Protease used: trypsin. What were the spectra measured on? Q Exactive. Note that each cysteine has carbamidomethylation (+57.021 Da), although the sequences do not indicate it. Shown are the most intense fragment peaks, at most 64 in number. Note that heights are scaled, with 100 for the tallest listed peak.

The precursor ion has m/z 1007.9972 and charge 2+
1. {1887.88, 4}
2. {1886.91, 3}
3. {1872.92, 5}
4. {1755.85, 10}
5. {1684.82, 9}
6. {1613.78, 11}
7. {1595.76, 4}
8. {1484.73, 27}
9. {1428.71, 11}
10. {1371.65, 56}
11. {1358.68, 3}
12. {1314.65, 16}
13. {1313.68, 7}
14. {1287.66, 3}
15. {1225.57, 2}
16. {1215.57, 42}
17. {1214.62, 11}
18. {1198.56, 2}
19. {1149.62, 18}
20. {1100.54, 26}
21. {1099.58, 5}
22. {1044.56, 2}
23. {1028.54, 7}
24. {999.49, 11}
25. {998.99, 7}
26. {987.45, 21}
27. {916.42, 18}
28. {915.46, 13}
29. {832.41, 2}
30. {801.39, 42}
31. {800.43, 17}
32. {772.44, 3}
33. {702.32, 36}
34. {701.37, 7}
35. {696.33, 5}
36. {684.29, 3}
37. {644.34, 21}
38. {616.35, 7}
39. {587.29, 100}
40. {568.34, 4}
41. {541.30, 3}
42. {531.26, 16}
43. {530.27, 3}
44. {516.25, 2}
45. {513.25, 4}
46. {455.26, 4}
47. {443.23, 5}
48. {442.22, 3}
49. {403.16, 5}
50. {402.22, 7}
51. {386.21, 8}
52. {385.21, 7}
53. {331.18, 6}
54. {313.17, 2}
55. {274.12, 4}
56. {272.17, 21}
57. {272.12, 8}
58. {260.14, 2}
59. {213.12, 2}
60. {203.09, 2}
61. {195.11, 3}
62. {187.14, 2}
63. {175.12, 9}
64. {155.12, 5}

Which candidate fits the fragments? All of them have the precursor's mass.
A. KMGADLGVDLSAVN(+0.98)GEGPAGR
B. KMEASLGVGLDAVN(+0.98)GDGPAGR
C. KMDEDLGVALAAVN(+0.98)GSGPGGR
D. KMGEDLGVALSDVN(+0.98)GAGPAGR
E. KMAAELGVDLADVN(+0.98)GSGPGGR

(E)
In terms of matched b and y ions, the counts are 4 for A, 4 for B, 13 for C, 4 for D and 31 for E.

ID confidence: 99%
What each peak is:
ion	m/z
y1	175.12
int MA	203.09
b2	260.14
int AAE	272.12
int MAA	274.12
b3-18	313.17
b3	331.18
int AAEL	385.21
y4	386.21
b4	402.22
int MAAE	403.16
y5	443.23
b5-18	513.25
y6	530.27
b5	531.26
y7	587.29
a6	616.35
b6	644.34
b7	701.37
y8	702.32
a8	772.44
b8	800.43
y9	801.39
b9	915.46
y10	916.42
y11	987.45
parent-18(2+)	998.99
parent-17(2+)	999.49
b10	1028.54
b11	1099.58
y12	1100.54
b12	1214.62
y13	1215.57
b13	1313.68
y14	1314.65
y15	1371.65
b14	1428.71
y16	1484.73
y17-18	1595.76
y17	1613.78
y18	1684.82
y19	1755.85
y20	1886.91